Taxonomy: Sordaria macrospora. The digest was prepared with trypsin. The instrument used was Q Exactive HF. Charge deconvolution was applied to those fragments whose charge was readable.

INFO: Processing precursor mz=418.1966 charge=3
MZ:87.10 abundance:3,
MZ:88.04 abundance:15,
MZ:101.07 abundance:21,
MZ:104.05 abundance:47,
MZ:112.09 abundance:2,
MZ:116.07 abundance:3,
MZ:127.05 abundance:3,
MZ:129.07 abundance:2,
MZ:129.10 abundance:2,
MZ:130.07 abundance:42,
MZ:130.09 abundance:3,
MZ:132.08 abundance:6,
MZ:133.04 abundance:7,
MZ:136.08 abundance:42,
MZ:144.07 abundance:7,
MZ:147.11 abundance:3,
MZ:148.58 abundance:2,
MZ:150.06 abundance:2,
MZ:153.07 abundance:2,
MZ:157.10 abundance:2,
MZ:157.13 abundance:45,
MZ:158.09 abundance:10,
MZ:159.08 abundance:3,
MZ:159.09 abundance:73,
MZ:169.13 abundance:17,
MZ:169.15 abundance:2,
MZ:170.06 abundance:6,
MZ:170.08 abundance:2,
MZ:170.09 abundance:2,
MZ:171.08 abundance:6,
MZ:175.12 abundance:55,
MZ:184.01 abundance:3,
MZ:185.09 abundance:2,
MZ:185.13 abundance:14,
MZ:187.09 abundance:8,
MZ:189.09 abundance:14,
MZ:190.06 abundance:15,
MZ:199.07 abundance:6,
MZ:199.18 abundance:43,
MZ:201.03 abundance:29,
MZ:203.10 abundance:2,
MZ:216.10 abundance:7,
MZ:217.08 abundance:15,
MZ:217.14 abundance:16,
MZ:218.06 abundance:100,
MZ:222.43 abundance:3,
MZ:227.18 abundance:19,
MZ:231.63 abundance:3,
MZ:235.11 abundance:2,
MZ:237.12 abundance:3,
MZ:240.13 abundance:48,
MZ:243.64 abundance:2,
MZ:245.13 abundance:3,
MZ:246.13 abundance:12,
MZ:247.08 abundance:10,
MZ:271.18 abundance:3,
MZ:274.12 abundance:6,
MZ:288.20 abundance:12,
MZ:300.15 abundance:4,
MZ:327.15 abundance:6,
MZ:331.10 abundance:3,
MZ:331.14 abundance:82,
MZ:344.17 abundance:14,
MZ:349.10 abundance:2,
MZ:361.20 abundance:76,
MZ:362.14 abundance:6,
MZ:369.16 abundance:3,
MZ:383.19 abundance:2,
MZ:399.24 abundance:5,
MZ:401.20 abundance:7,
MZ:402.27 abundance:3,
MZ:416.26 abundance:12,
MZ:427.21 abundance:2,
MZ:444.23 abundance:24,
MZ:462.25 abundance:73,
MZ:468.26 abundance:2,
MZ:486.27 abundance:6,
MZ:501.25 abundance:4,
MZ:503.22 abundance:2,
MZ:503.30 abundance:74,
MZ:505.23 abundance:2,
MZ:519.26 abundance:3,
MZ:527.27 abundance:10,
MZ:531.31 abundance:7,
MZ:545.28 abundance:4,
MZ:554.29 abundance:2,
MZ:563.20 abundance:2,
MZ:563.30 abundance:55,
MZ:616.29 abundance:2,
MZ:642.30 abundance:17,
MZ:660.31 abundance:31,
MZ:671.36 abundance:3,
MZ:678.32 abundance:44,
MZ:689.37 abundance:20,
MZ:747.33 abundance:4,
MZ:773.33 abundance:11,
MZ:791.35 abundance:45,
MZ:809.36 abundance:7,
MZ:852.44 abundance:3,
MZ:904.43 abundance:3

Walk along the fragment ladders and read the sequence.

Precursor at m/z 418.1966 and 3+, hence neutral mass 1251.568 Da.

y series, read from the C-terminus, beginning at water plus a proton (19.018):
y1 175.12: +156.10 = R
y2 361.20: +186.08 = W
y3 462.25: +101.05 = T
y4 563.30: +101.05 = T
y5 678.32: +115.02 = D
y6 809.36: +131.04 = M
The gap from the last y ion to the whole peptide (MH+) is 443.22, which corresponds to a gap, not read here

b series, N-terminal end first, starting from the mass of a proton (1.007):
b2 218.06: +217.05 = a gap that may be C(+57.02) + G (this step gives no order)
b3 331.14: +113.08 = L/I
b4 444.23: +113.09 = L/I
b 791.35: +347.12 = a gap, not read here
From the last b ion to the whole peptide (MH+, less water): 443.21 = a gap, not read here

Combined: <217.05>LLMDTTWR. These steps give only the mass of each gap. Any L could be I.

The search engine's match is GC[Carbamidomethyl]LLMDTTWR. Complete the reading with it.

217.05 = GC[Carbamidomethyl] (calculated 217.052)
Total: 1251.574 Da calculated, 1251.568 Da from the precursor.

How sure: confident, 99%
Assignments: imm D (88.04) | imm M (104.05) | imm R-17 (112.09) | imm C(cam) (133.04) | y1-17 (158.09) | imm W (159.09) | y1 (175.12) | int(TT-18) (185.09) | int(DT-28) (189.09) | a2 (190.06) | int(DT-18) (199.07) | int(LL-28) (199.18) | int(TT) (203.10) | int(DT) (217.08) | int(LM-28) (217.14) | b2 (218.06) | int(LL) (227.18) | y3^2 (231.63) | int(LM) (245.13) | int(C[Carbamidomethyl]L-28) (246.13) | int(MD) (247.08) | int(C[Carbamidomethyl]L) (274.12) | b3 (331.14) | y2-17 (344.17) | y2 (361.20) | b4 (444.23) | y3 (462.25) | y4-18 (545.28) | y4 (563.30) | y5-18 (660.31) | y5 (678.32) | b7-18 (773.33) | b7 (791.35) | y6 (809.36) | y7-18 (904.43)